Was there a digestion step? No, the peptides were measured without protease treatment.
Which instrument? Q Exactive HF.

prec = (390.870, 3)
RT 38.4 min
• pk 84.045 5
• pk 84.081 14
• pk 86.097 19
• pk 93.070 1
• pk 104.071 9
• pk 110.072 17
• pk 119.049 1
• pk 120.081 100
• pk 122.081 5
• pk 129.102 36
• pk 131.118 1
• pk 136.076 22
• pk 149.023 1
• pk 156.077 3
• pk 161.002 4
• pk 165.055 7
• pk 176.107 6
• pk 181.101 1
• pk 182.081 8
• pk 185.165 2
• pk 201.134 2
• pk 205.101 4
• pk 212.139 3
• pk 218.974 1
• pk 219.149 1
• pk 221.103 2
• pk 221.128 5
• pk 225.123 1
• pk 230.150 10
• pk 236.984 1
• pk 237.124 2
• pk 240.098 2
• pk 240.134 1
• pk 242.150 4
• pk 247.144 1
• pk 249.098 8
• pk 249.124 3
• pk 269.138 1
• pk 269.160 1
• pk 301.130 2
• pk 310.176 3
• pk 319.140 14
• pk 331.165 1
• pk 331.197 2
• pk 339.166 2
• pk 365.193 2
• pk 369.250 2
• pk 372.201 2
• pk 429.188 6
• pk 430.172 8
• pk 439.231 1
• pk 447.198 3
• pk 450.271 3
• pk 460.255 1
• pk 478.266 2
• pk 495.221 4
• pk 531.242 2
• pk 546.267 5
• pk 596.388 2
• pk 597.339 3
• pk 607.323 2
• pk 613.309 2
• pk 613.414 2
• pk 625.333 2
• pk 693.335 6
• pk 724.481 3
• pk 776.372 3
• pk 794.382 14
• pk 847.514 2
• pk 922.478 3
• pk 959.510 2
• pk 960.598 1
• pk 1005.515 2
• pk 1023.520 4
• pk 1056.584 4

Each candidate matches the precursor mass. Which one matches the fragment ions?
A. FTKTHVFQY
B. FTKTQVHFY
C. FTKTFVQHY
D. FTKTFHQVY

Answer: C

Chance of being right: 0.99
Peak assignments: 182.081: y1 | 319.140: y2 | 447.198: y3 | 546.267: y4 | 693.335: y5 | 794.382: y6 | 922.478: y7 | 1023.520: y8 | 249.124: b2 | 478.266: b4 | 625.333: b5 | 301.130: y2-H2O | 429.188: y3-H2O | 430.172: y3-NH3 | 776.372: y6-H2O | 1005.515: y8-H2O | 460.255: b4-H2O | 607.323: b5-H2O | 221.128: a2 | 450.271: a4 | 597.339: a5 | 212.139: int(TK-H2O) | 219.149: int(FV-CO) | 230.150: int(TK) | 247.144: int(FV) | 331.197: int(TKT) | 365.193: int(VQH) | 84.045: immonium Q-NH3 | 84.081: immonium K-NH3 | 110.072: immonium H | 120.081: immonium F | 136.076: immonium Y